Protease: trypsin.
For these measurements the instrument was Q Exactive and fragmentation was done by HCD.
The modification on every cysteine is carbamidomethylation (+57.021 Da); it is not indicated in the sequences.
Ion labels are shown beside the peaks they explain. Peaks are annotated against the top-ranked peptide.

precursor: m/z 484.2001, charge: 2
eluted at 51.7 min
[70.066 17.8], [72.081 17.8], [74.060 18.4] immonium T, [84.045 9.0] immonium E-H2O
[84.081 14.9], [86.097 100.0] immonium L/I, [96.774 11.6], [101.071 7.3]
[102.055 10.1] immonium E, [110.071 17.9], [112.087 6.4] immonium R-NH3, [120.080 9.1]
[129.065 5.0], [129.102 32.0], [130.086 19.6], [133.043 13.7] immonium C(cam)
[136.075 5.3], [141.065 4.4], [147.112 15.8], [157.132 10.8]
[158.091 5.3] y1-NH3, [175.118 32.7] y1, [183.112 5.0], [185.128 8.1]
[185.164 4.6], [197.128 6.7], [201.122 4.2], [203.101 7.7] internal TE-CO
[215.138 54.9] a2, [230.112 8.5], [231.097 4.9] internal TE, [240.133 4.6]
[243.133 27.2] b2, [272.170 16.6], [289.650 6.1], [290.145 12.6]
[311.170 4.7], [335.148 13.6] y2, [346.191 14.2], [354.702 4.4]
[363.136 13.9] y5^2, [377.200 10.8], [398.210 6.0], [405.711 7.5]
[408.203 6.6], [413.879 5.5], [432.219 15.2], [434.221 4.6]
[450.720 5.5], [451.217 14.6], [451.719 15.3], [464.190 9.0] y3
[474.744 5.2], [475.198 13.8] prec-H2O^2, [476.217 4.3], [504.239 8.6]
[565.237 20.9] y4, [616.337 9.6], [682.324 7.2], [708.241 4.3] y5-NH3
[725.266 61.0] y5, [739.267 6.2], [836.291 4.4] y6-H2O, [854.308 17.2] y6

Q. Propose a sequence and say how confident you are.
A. LECTECR (0.99)

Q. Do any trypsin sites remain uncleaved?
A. No missed cleavages.

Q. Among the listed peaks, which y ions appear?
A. y1, y2, y3, y4, y5 and y6.

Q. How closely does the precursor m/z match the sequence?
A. The computed m/z is 484.2022; the error is therefore -4.4 ppm.